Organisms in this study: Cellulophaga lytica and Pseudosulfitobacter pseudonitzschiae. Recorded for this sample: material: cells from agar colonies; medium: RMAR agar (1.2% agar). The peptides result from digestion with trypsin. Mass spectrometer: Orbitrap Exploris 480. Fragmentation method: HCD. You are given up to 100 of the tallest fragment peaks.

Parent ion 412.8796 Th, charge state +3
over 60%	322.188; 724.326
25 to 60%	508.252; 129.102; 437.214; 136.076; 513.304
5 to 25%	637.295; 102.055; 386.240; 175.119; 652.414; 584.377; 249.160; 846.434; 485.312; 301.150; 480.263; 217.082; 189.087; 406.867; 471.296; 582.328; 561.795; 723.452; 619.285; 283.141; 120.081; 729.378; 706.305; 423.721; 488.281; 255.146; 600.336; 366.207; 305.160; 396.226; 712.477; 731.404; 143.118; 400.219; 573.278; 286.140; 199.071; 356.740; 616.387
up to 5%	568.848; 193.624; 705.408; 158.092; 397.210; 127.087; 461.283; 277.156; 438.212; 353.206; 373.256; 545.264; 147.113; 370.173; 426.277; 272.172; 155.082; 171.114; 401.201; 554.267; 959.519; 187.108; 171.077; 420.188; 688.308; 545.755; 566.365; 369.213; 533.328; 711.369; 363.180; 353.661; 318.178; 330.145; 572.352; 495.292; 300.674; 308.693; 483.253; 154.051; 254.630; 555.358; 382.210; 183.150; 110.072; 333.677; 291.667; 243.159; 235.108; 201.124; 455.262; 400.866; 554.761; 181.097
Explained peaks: y_1 = 175.12 | y_2 = 322.19 | y_3 = 437.21 | y_4 = 508.25 | y_4^2 = 254.63 | y_5 = 637.30 | y_6 = 724.33 | b_3 = 301.15 | b_5 = 513.30 | b_6 = 600.34 | b_6^2 = 300.67 | b_7 = 729.38 | y_1-NH3 = 158.09 | y_2-NH3 = 305.16 | y_3-NH3 = 420.19 | y_5-H2O = 619.29 | y_6-H2O^2 = 353.66 | b_3-H2O = 283.14 | b_4-H2O = 396.23 | b_4-NH3 = 397.21 | b_5-H2O = 495.29 | b_6-H2O = 582.33 | b_6-H2O^2 = 291.67 | b_7-H2O = 711.37 | a_5 = 485.31 | internal VS = 187.11 | internal SE-CO = 189.09 | internal SE-H2O = 199.07 | internal SE = 217.08 | internal GDI = 286.14 | E immonium = 102.06 | F immonium = 120.08
Match: KGDIVSEADFR
ID confidence: 99%
Chemical formula: C53H85N15O19
Calculated monoisotopic mass: 1235.6146 Da
Explained intensity: 54%
Backbone bonds with an ion: 7 of 10
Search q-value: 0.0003
Taxon: Cellulophaga lytica
Termini: one end was not made by the enzyme